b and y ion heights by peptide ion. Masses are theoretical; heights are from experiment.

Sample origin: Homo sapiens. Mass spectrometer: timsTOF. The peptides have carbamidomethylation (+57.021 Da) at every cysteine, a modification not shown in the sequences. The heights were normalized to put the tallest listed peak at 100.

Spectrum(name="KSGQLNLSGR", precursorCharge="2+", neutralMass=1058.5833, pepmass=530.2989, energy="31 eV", mz=[931.496, 844.464, 828.457, 787.442, 741.425, 659.383, 628.341, 546.299, 514.298, 432.257, 401.214, 319.172], height=[100, 46, 17, 18, 67, 30, 24, 77, 39, 56, 35, 32], ion=["y9", "y8", "b8", "y7", "b7", "y6", "b6", "y5", "b5", "y4", "b4", "y3"])

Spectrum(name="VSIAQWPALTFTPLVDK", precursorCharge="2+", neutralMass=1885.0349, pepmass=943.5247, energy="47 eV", mz=[1387.762, 1201.683, 1104.630, 1033.593, 920.509, 853.457, 819.461, 782.420, 685.367, 672.393, 571.345, 499.287, 371.229, 361.208, 262.140], height=[34, 53, 29, 17, 47, 42, 7, 92, 35, 42, 46, 86, 40, 71, 100], ion=["y12", "y11", "y10", "y9", "y8", "b8", "y7", "b7", "b6", "y6", "y5", "b5", "b4", "y3", "y2"])

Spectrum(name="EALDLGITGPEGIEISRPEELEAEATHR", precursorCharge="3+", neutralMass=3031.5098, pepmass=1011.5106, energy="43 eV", mz=[1416.722, 1361.177, 1360.180, 1302.667, 1246.125, 1217.614, 1161.072, 1110.573, 1110.548, 1082.037, 883.937, 813.435, 813.385, 762.874, 712.388, 599.304, 542.282, 484.263, 429.198, 314.171], height=[40, 38, 22, 66, 45, 16, 96, 39, 92, 7, 51, 47, 27, 68, 60, 68, 100, 39, 39, 34], ion=["y26^2+", "b26^2+", "y25^2+", "y24^2+", "y23^2+", "y22^2+", "y21^2+", "b21^2+", "y20^2+", "y19^2+", "y15^2+", "b8", "y7", "y13^2+", "b7", "b6", "b5", "y4", "b4", "b3"])

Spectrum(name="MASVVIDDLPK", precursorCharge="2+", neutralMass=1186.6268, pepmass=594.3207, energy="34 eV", mz=[1056.594, 985.556, 898.524, 799.456, 700.388, 587.304, 472.277, 357.250, 244.166], height=[6, 47, 33, 79, 100, 43, 40, 58, 35], ion=["y10", "y9", "y8", "y7", "y6", "y5", "y4", "y3", "y2"])

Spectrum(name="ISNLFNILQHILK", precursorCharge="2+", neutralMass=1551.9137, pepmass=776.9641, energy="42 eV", mz=[1439.837, 1238.762, 1125.678, 864.567, 751.482, 689.362, 638.398, 428.250, 315.166, 260.197], height=[27, 16, 29, 17, 31, 44, 24, 23, 31, 100], ion=["y12", "y10", "y9", "y7", "y6", "b6", "y5", "b4", "b3", "y2"])

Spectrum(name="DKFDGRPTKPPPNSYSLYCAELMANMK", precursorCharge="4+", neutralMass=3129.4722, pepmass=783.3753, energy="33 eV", mz=[1212.568, 1067.468, 1032.513, 950.981, 917.448, 907.438, 836.400, 797.359, 707.358, 594.274, 463.233], height=[13, 71, 61, 40, 48, 33, 79, 75, 58, 100, 83], ion=["b21^2+", "y9", "b18^2+", "b17^2+", "b8", "y8", "y7", "y13^2+", "y6", "y5", "y4"])

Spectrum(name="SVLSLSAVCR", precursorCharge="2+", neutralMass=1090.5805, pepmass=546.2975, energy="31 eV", mz=[905.487, 792.403, 705.371, 658.377, 592.287, 505.255, 434.218, 300.192], height=[100, 55, 48, 40, 72, 64, 57, 44], ion=["y8", "y7", "y6", "b7", "y5", "y4", "y3", "b3"])

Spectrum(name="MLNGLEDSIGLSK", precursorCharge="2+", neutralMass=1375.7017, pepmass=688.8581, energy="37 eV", mz=[1018.542, 961.520, 848.436, 719.393, 604.366, 517.334, 404.250, 347.229], height=[36, 32, 63, 64, 70, 63, 65, 100], ion=["y10", "y9", "y8", "y7", "y6", "y5", "y4", "y3"])

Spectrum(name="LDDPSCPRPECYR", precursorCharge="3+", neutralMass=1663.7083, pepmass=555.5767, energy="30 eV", mz=[977.462, 776.319, 724.308, 718.806, 664.274, 661.292, 627.255, 612.766, 569.250, 498.213, 489.235, 441.198, 440.708, 344.145, 229.118], height=[2, 36, 8, 33, 3, 100, 5, 16, 9, 7, 6, 14, 6, 7, 6], ion=["y7", "y12^2+", "y5", "y11^2+", "b11^2+", "y10^2+", "y4", "y9^2+", "y8^2+", "y3", "y7^2+", "b4", "y6^2+", "b3", "b2"])

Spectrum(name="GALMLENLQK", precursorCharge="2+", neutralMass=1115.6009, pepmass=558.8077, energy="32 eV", mz=[988.550, 875.466, 842.444, 744.425, 729.360, 631.341, 615.317, 502.298, 388.255, 373.190, 275.171, 242.150], height=[13, 72, 19, 100, 10, 59, 11, 28, 15, 24, 21, 4], ion=["y8", "y7", "b8", "y6", "b7", "y5", "b6", "y4", "y3", "b4", "y2", "b3"])

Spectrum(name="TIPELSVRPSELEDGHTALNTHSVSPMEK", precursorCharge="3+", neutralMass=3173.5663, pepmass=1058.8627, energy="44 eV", mz=[1336.170, 896.520, 880.944, 804.894, 777.381, 591.281, 504.249], height=[61, 7, 100, 81, 19, 50, 73], ion=["b25^2+", "b8", "b16^2+", "y15^2+", "y7", "y5", "y4"])

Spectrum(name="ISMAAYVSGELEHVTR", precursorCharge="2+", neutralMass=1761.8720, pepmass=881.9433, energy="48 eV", mz=[1431.723, 1360.686, 1289.648, 1126.585, 1027.517, 940.485, 883.463, 823.402, 754.421, 736.370, 641.337, 637.301, 512.294, 474.238, 403.201, 375.235, 332.164], height=[19, 13, 20, 25, 20, 27, 24, 43, 100, 28, 27, 54, 31, 48, 33, 28, 39], ion=["y13", "y12", "y11", "y10", "y9", "y8", "y7", "b8", "y6", "b7", "y5", "b6", "y4", "b5", "b4", "y3", "b3"])

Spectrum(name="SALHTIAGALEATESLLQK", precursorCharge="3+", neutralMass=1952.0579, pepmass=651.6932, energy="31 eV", mz=[1135.611, 1131.626, 1018.542, 935.531, 889.499, 822.447, 818.462, 751.410, 717.414, 694.388, 623.351, 588.372, 532.790, 510.267, 501.340, 411.727, 388.255], height=[41, 50, 71, 64, 88, 73, 44, 100, 85, 60, 82, 45, 64, 40, 52, 60, 65], ion=["b12", "y10", "y9", "b10", "y8", "b9", "y7", "b8", "y6", "b7", "b6", "y5", "b11^2+", "b5", "y4", "b9^2+", "y3"])